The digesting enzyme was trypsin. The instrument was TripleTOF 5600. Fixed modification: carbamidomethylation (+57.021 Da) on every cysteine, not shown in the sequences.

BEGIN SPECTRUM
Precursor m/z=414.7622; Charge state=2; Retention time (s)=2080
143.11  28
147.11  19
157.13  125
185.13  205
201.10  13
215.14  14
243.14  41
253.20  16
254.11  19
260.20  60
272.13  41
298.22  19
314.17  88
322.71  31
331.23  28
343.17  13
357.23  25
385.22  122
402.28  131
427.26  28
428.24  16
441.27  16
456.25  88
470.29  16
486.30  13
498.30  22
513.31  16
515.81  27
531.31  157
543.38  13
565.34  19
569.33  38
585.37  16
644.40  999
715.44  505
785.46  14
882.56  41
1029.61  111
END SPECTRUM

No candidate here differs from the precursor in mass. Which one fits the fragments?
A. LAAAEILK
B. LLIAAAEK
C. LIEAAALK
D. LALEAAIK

Candidate D, LALEAAIK.

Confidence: secure
Peak annotations: {"644.40": "y6", "715.44": "y7", "185.13": "b2", "531.31": "y5", "402.28": "y4", "157.13": "a2", "260.20": "y2", "569.33": "b6", "331.23": "y3", "427.26": "b4", "498.30": "b5", "298.22": "b3", "513.31": "y5-18"}